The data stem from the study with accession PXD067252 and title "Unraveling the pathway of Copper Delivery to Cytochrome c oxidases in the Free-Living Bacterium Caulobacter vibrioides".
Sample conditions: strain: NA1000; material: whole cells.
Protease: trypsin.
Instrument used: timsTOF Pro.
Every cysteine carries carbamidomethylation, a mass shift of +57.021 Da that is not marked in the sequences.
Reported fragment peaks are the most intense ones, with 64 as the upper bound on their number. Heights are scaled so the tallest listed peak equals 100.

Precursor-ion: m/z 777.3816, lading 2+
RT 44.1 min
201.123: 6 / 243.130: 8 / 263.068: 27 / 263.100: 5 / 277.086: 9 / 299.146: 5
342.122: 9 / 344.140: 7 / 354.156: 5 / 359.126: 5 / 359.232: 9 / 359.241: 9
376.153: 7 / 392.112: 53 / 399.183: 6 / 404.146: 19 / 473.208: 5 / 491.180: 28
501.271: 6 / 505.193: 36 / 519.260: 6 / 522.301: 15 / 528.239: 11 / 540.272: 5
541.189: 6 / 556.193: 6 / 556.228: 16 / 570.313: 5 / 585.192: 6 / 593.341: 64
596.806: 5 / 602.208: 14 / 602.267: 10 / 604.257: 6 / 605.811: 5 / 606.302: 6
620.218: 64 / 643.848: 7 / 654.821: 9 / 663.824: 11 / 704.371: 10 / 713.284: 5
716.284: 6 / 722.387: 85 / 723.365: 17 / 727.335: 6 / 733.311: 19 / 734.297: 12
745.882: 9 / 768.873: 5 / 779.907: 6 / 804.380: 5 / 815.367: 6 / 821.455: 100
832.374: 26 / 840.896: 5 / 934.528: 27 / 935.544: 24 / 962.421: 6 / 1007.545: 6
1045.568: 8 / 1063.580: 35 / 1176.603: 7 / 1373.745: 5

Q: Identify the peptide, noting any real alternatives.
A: DLDM[Oxidation]ELVEAYLAR
How sure: 0.99
Runners-up: none in contention

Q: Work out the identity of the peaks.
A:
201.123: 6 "a2" / 243.130: 8 "none" / 263.068: 27 "int DM[Oxidation]" / 263.100: 5 "none" / 277.086: 9 "int M[Oxidation]E" / 299.146: 5 "none"
342.122: 9 "none" / 344.140: 7 "b3" / 354.156: 5 "none" / 359.126: 5 "none" / 359.232: 9 "none" / 359.241: 9 "y3"
376.153: 7 "int LDM[Oxidation]" / 392.112: 53 "int DM[Oxidation]E" / 399.183: 6 "none" / 404.146: 19 "none" / 473.208: 5 "none" / 491.180: 28 "b4"
501.271: 6 "none" / 505.193: 36 "int LDM[Oxidation]E" / 519.260: 6 "none" / 522.301: 15 "y4" / 528.239: 11 "none" / 540.272: 5 "none"
541.189: 6 "none" / 556.193: 6 "none" / 556.228: 16 "b5-CH4SO" / 570.313: 5 "none" / 585.192: 6 "none" / 593.341: 64 "y5"
596.806: 5 "y10-H2O²⁺" / 602.208: 14 "b5-H2O" / 602.267: 10 "none" / 604.257: 6 "none" / 605.811: 5 "y10²⁺" / 606.302: 6 "none"
620.218: 64 "b5" / 643.848: 7 "none" / 654.821: 9 "y11-NH3²⁺" / 663.824: 11 "none" / 704.371: 10 "y6-H2O" / 713.284: 5 "none"
716.284: 6 "none" / 722.387: 85 "y6" / 723.365: 17 "none" / 727.335: 6 "none" / 733.311: 19 "b6" / 734.297: 12 "none"
745.882: 9 "none" / 768.873: 5 "precursor-NH3²⁺" / 779.907: 6 "none" / 804.380: 5 "a7" / 815.367: 6 "none" / 821.455: 100 "y7"
832.374: 26 "b7" / 840.896: 5 "none" / 934.528: 27 "y8" / 935.544: 24 "none" / 962.421: 6 "none" / 1007.545: 6 "none"
1045.568: 8 "y9-H2O" / 1063.580: 35 "y9" / 1176.603: 7 "none" / 1373.745: 5 "none"

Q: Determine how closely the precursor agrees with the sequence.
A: Error in ppm: +2.8 (calculated m/z 777.3794).

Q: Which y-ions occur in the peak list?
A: y3, y4, y5, y6, y7, y8, y9 and y10.

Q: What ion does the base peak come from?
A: For m/z 821.455, the assignment is y7: the last 7 residues (VEAYLAR), charge 1+.

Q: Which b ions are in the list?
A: b3, b4, b5, b6 and b7.